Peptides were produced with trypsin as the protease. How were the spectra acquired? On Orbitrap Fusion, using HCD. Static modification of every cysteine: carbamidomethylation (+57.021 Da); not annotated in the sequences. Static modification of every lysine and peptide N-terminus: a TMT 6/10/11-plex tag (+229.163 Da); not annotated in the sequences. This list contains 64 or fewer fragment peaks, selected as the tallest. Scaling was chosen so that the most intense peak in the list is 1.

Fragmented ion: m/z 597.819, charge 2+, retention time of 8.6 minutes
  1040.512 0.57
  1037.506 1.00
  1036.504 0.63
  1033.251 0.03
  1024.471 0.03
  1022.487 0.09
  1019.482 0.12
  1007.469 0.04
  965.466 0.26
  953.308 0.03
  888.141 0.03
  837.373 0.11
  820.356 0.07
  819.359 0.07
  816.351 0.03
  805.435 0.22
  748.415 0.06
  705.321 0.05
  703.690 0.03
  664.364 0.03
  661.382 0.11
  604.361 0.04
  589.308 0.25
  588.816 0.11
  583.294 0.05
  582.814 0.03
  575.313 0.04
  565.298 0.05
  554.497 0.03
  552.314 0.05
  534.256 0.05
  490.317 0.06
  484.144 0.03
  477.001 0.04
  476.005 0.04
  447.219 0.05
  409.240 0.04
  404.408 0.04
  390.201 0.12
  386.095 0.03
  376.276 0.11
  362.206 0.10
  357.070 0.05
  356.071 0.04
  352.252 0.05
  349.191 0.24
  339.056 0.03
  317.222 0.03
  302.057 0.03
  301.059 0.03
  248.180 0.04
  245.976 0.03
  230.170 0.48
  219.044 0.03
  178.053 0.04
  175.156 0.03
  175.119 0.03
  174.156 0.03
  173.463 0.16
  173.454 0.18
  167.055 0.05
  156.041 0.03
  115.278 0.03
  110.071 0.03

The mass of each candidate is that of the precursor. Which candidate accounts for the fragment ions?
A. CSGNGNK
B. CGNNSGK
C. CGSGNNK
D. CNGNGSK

Candidate C, CGSGNNK. Matches (b and y ions) = 8 for A, 6 for B, 11 for C and 4 for D.

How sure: secure, 99%
Fragment assignments:
230.170: whole tag
589.308: prec-NH3^2
805.435: y_6
390.201: b_1
588.816: prec-H2O^2
661.382: y_4
376.276: y_1
362.206: a_1
820.356: b_6 isotope
819.359: b_6
490.317: y_2
748.415: y_5
534.256: b_3
705.321: b_5
447.219: b_2
604.361: y_3